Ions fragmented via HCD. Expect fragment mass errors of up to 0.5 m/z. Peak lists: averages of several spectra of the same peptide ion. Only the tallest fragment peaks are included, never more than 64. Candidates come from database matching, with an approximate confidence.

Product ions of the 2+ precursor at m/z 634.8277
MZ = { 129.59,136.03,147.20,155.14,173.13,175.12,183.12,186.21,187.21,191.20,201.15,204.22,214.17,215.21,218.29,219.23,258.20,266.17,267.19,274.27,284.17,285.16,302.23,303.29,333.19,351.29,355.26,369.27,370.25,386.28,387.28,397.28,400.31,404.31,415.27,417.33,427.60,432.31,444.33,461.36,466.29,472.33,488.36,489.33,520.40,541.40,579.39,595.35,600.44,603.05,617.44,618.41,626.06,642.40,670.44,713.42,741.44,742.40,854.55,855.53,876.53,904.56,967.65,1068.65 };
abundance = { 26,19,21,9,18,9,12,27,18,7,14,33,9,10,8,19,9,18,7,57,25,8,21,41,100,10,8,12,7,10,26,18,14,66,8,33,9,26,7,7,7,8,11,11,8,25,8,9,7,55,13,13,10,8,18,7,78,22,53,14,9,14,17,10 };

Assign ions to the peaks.
741.44 (y6), 404.31 (y3), 274.27 (a3), 854.55 (y7), 387.28 (a4 or y3-NH3), 541.40 (y4), 284.17 (b3-H2O), 742.40 (y6+i), 302.23 (b3), 147.20 (y1), 173.13 (a2), 670.44 (y5), 397.28 (b4-H2O), 967.65 (y8), 855.53 (y7+i), 201.15 (b2), 183.12 (b2-H2O), 386.28 (y3-H2O), 626.06 (precursor-H2O^2), 1068.65 (y9), 258.20 (y2-H2O), 415.27 (b4)

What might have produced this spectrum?
#1 EATLLAEHQEK, 99%

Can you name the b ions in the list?
b2, b3 and b4.

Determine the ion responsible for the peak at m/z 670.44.
Assignment for m/z 670.44: y5, i.e. the last 5 residues (EHQEK), charge 1+.

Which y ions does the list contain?
y1, y3, y4, y5, y6, y7, y8 and y9.